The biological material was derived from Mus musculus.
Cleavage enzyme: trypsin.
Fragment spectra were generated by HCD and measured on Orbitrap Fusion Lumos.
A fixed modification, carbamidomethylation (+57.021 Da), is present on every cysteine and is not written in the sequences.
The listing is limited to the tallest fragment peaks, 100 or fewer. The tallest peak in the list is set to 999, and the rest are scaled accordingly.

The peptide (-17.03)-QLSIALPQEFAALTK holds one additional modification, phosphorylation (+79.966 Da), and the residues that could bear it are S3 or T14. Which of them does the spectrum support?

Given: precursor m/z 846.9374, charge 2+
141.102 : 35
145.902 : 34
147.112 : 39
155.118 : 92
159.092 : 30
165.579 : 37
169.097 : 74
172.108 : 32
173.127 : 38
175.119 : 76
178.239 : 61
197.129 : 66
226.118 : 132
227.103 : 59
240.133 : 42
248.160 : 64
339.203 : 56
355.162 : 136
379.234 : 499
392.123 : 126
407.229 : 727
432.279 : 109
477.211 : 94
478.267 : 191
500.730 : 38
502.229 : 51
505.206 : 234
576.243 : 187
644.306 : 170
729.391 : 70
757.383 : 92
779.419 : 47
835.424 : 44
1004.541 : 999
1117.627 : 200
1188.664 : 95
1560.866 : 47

With the modification at S3, the peptide reads (-17.03)-QLS(+79.97)IALPQEFAALTK. b4 at 505.206, y9 at 1004.541 and y10 at 1117.627 will fit S3 but will not fit T14.

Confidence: 0.99
Identified fragments: 147.112 -> y1 | 197.129 -> a2 | 226.118 -> internal PQ | 248.160 -> y2 | 339.203 -> internal LPQ | 355.162 -> internal PQE | 392.123 -> b3 | 407.229 -> b4-H3PO4 | 432.279 -> y4 | 477.211 -> a4 | 478.267 -> b5-H3PO4 | 502.229 -> internal PQEF | 505.206 -> b4 | 576.243 -> b5 | 644.306 -> internal PQEFAA | 1004.541 -> y9 | 1117.627 -> y10 | 1188.664 -> y11